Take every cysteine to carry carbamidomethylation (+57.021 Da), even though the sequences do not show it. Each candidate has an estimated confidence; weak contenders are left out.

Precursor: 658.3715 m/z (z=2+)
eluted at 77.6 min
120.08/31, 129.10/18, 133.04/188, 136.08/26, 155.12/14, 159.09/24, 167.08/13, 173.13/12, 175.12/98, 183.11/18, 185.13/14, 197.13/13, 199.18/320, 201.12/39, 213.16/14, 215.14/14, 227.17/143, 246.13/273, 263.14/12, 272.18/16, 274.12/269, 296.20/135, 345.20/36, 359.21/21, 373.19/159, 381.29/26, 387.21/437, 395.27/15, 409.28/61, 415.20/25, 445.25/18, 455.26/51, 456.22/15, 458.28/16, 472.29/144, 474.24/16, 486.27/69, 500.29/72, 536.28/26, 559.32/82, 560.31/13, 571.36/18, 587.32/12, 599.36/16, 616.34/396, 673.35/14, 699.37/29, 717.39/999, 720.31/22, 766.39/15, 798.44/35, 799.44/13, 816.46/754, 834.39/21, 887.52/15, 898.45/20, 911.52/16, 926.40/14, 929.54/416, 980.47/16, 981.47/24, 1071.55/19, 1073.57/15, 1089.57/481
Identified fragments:
133.04,C(cam) immonium
173.13,internal VT-CO
175.12,y1
183.11,internal VT-H2O
199.18,a2
201.12,internal VT
213.16,internal LV
227.17,b2
246.13,internal IC-CO
274.12,internal IC
359.21,a3
373.19,internal CLV
387.21,b3
455.26,y4-NH3
472.29,y4
474.24,internal CLVT
486.27,internal ICLV
500.29,b4
536.28,y10-H2O^2+
559.32,y5
571.36,a5
599.36,b5
616.34,y6
699.37,y7-H2O
717.39,y7
798.44,y8-H2O
799.44,y8-NH3
816.46,y8
929.54,y9
1071.55,y10-H2O
1089.57,y10
Best candidate: LICLVTGSPSIR (prob. 0.99)
Modified residues: only the fixed ones
Theoretical neutral mass: 1314.7330 Da
Precursor error: -3.4 ppm
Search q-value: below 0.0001
From protein: Aspartate--tRNA ligase, mitochondrial (DARS2, Q6PI48)
Protein positions: 588-599
Observed mass: 1314.728 Da
Stretches of unproven order: P9-I11

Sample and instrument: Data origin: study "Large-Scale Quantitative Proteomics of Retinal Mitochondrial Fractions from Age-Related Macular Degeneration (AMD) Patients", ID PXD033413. Source organism: Homo sapiens. Sample details: material: retinal pigment epithelium, organelle-enriched fraction; clinical group: early AMD (Minnesota Grading System stage 2). Proteolysis: trypsin. The mass spectrometer used for acquisition was Orbitrap Fusion Lumos.